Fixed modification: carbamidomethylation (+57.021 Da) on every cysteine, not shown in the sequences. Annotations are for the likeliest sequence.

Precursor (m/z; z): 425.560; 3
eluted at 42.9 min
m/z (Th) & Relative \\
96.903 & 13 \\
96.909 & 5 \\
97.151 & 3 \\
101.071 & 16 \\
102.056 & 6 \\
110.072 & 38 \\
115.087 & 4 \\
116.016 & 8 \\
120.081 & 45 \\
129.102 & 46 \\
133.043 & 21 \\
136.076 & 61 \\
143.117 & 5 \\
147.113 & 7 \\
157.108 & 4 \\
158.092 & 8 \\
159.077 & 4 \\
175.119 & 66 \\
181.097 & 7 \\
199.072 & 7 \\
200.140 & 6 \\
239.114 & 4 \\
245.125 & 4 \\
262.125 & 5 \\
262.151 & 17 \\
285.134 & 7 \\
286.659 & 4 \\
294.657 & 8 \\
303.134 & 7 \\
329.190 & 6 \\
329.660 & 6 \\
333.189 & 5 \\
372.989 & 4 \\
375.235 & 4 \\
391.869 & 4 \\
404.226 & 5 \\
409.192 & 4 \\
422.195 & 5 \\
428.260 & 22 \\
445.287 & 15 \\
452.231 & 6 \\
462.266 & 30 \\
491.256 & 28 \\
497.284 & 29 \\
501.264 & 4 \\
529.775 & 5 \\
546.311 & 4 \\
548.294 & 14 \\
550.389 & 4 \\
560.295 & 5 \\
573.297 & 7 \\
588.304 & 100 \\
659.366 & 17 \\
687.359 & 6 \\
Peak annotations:
175.119	y1
404.226	y3
491.256	y4
588.304	y5
294.657	y5++
428.260	b4
687.359	b6
157.108	y1-H2O
158.092	y1-NH3
120.081	b2-NH3++
659.366	a6
101.071	immonium Q
133.043	immonium C(cam)
Rank 1: RVTACVPSQTR, firm
Molecular formula: C51H91N19O17S
Precursor neutral mass: 1273.658 Da
Peptide ends: one end was not made by the enzyme

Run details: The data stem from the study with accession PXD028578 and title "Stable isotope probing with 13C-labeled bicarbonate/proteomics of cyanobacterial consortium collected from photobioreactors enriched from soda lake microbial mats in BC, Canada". Sample source (organism): Phormidium sp. OSCR. Experimental condition: material: cell pellet; treatment: 13C-bicarbonate (2% 13C); setting: stirred photobioreactor, 16:8 h light:dark. Proteins were proteolysed with trypsin. The instrument in this experiment was Q Exactive; ions were fragmented by HCD.